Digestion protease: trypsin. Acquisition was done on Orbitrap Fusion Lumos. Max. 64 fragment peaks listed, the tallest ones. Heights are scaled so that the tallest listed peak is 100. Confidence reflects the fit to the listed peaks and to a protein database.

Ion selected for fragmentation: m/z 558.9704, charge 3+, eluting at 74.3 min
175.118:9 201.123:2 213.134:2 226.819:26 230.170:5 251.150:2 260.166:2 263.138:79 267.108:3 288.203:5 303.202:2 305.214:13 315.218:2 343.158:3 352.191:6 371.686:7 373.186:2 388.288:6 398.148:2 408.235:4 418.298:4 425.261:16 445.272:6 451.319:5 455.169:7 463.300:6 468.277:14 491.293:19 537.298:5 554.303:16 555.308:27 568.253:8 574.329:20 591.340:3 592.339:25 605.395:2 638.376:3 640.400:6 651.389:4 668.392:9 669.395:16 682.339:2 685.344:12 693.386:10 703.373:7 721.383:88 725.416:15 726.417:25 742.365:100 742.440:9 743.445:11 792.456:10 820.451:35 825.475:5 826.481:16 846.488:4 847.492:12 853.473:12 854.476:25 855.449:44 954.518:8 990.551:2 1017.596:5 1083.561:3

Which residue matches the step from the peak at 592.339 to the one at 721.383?
Between the peaks lies a gap of 129.044, matching glutamate (E), for which the residue mass is 129.043.

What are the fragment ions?
y1 at 175.12, y3^2 at 213.13, int. HI at 251.15, int. EH at 267.11, y2 at 288.20, intact tag at 305.21, y6^2 at 371.69, int. MEH at 398.15, y3-17 at 408.24, y3 at 425.26, int. GMEH at 455.17, a1 at 463.30, b1 at 491.29, y4 at 554.30, b2-18 at 574.33, b2 at 592.34, y5 at 685.34, a3 at 693.39, b3-18 at 703.37, b3 at 721.38, y6 at 742.37, a4 at 792.46, b4 at 820.45, y7 at 855.45, y8 at 954.52, b6 at 990.55, y9 at 1083.56

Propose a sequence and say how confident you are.
[+304.2071]-WTEVIGMEHIR [firm, 99%]

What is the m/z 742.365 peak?
For m/z 742.365, the assignment is y6: the last 6 residues (GMEHIR), charge 1+.

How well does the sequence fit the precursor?
By calculation the m/z is 558.9701, which means an error of +0.6 ppm.